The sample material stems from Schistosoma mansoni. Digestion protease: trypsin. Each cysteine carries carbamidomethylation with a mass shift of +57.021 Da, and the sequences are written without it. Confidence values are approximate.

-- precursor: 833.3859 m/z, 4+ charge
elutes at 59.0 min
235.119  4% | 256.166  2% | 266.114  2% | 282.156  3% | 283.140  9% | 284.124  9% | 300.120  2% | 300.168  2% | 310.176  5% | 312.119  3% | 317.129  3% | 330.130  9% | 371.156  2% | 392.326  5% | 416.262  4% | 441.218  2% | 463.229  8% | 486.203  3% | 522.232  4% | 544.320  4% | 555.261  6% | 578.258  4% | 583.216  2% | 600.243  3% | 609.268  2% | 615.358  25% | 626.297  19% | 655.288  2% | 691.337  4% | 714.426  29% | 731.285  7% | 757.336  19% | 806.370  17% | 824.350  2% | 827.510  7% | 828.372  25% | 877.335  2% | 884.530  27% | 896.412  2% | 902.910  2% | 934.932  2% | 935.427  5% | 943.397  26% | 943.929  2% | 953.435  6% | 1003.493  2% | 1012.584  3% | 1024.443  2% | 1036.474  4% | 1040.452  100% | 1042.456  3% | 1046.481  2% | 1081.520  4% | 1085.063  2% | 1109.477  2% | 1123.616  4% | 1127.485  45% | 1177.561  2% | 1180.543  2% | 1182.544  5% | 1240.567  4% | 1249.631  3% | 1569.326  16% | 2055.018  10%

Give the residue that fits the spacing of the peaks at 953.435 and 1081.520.
A residue mass of 128.095, that of lysine (K), matches the observed gap of 128.085.

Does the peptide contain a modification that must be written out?
No, none.

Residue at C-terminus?
Lysine, i.e. K.

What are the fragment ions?
310.176 y2, 441.218 y3, 555.261 y4, 626.297 y5, 757.336 y6, 828.372 y7, 943.397 y8, 1040.452 y9, 1127.485 y10, 1240.567 y11, 300.168 b3, 463.229 b4, 578.258 b5, 691.337 b6, 806.370 b7, 953.435 b8, 1081.520 b9, 609.268 y5-NH3, 1109.477 y10-H2O, 1180.543 y21-H2O(2+), 282.156 b3-H2O, 283.140 b3-NH3, 935.427 b8-H2O, 1177.561 b10-H2O, 943.929 b17-H2O(2+), 235.119 int. PH, 284.124 int. PDA, 300.120 int. SPD, 317.129 int. MAN, 371.156 int. SPDA, 486.203 int. PDAMA, 522.232 int. PHSAE, 600.243 int. PDAMAN

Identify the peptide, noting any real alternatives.
NGKYDLDFKNPHSAESTWLSPDAMANMYK
P(correct): 0.99

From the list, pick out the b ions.
b3, b4, b5, b6, b7, b8 and b9.

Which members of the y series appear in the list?
y2, y3, y4, y5, y6, y7, y8, y9, y10 and y11.

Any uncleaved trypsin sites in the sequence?
2: after K3 and K9.